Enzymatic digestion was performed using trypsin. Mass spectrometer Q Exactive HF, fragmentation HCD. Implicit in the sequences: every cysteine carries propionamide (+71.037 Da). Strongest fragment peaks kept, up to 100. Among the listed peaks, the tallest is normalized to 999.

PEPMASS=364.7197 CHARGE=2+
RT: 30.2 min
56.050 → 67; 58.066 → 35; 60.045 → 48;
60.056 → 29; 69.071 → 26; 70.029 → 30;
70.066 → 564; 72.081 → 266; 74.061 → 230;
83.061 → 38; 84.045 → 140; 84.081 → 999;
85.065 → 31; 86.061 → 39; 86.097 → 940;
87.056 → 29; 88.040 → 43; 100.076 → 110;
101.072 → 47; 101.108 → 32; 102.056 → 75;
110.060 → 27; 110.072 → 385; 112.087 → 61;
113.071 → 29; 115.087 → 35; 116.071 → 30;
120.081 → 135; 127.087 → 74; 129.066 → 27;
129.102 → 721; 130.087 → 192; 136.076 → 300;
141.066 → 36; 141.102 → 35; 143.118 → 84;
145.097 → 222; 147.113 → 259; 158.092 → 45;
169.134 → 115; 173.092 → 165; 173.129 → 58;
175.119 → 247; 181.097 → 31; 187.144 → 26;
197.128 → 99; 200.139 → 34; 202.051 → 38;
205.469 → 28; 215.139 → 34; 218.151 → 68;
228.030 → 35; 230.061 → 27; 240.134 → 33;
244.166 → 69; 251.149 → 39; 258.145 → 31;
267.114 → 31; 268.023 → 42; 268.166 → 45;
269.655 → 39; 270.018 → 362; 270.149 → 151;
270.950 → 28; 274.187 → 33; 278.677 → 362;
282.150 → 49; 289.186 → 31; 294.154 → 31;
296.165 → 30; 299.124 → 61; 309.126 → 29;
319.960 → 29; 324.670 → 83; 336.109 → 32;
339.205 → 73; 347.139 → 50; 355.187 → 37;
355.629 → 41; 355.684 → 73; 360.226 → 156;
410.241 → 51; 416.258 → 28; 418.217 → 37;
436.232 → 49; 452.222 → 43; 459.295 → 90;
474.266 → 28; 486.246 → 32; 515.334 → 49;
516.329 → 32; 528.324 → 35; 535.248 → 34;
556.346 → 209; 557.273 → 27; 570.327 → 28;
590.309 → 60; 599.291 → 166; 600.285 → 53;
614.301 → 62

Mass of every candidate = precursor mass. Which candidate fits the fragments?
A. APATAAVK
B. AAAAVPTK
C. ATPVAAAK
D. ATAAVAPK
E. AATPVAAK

Pick C, ATPVAAAK. Matched b and y ion counts: 2 for A, 1 for B, 9 for C, 5 for D and 3 for E.

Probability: 98%
Peak annotations: 70.066 [imm(P)] | 72.081 [imm(V)] | 74.061 [imm(T)] | 84.081 [imm(K-NH3)] | 101.108 [imm(K)] | 129.102 [y1-H2O] | 130.087 [y1-NH3] | 145.097 [a2] | 147.113 [y1] | 173.092 [b2] | 200.139 [y2-H2O] | 218.151 [y2] | 268.166 [PVA internal] | 270.149 [b3] | 278.677 [y6 2+] | 289.186 [y3] | 339.205 [PVAA internal] | 360.226 [y4] | 410.241 [PVAAA internal] | 459.295 [y5] | 556.346 [y6]